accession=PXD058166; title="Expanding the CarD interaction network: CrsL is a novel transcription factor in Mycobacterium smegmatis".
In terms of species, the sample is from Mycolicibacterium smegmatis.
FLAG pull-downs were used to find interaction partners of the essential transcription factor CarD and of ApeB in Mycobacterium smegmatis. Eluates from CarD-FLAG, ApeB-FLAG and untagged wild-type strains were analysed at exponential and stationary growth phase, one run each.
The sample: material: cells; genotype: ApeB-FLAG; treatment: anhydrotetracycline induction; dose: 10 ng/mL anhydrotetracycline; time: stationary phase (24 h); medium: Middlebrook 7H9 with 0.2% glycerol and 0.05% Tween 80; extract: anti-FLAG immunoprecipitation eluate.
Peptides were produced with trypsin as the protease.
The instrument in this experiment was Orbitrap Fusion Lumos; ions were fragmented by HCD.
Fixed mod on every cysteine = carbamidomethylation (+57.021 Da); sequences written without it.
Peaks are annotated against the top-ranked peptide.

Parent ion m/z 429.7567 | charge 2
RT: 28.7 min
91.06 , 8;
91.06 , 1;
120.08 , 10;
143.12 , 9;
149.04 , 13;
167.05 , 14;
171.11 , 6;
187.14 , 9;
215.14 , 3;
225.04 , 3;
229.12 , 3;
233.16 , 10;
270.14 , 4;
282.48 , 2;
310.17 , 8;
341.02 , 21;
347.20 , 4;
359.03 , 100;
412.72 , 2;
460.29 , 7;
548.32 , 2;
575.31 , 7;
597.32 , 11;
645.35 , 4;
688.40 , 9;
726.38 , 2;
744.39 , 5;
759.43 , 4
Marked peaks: 347.20 = y(3) +ATR, 460.29 = y(4) +I, 575.31 = y(5) +D, 688.40 = y(6) +L, 759.43 = y(7) +A, 171.11 = b(2) +VA, 143.12 = a(2)
Sequences that fit:
#1 VALDIATR [very strong, 99%]
PTMs: none
Elemental formula: C37H67N11O12
Monoisotopic mass: 857.4971 Da
Explained intensity: 16%
Cleavages seen: 5 of 7
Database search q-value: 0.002
Organism: Mycolicibacterium smegmatis
Observed mass: 857.499 Da
Order taken from the database: A6-R8